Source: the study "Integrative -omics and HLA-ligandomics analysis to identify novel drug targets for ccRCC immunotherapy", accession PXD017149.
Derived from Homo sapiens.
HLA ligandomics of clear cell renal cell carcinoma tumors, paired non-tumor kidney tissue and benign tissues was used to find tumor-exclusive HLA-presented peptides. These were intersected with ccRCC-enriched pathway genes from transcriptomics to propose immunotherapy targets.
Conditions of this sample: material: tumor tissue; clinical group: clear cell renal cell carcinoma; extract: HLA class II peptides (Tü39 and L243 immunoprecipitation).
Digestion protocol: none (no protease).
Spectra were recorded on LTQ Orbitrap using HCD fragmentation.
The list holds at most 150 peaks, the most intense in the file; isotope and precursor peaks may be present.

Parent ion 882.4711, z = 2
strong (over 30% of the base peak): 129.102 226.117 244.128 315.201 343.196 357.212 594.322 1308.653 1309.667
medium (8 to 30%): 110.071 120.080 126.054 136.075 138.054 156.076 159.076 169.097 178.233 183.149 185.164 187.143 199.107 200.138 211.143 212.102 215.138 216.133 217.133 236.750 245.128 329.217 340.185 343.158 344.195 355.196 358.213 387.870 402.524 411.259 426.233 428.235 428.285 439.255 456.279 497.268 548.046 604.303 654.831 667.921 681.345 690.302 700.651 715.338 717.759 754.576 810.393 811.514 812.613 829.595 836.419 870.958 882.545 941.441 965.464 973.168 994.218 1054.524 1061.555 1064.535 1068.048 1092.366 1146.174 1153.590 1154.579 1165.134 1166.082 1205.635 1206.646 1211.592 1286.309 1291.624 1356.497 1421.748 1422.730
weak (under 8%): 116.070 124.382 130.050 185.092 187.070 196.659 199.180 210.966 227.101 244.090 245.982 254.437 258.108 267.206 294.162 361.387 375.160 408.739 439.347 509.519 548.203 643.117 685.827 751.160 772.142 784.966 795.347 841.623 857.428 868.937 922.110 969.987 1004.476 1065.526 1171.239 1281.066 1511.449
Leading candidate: VSGVLPFVENQPELVH (0.99)
PTMs: none; Chemical formula: C81H126N20O24; Protein: Ankyrin repeat domain-containing protein 46 (ANKRD46, Q86W74); Organism: Homo sapiens
Labelled peaks: 110.071 imm. H, 120.080 imm. F, 156.076 y1, 169.097 b2-H2O, 216.133 a3, 226.117 b3-H2O, 244.128 b3, 315.201 a4, 340.185 internal PEL, 343.158 internal VEN, 343.196 b4, 344.195 internal PFV, 357.212 internal SGVL, 358.213 internal LPF, 428.285 a5, 439.255 internal PELV, 456.279 b5, 497.268 y4, 594.322 y5, 654.831 y11 2+, 715.338 internal PFVENQ, 836.419 y7, 965.464 y8, 1064.535 y9, 1153.590 b11-NH3, 1211.592 y10, 1291.624 y11-NH3, 1308.653 y11, 1309.667 y11 isotope, 1421.748 y12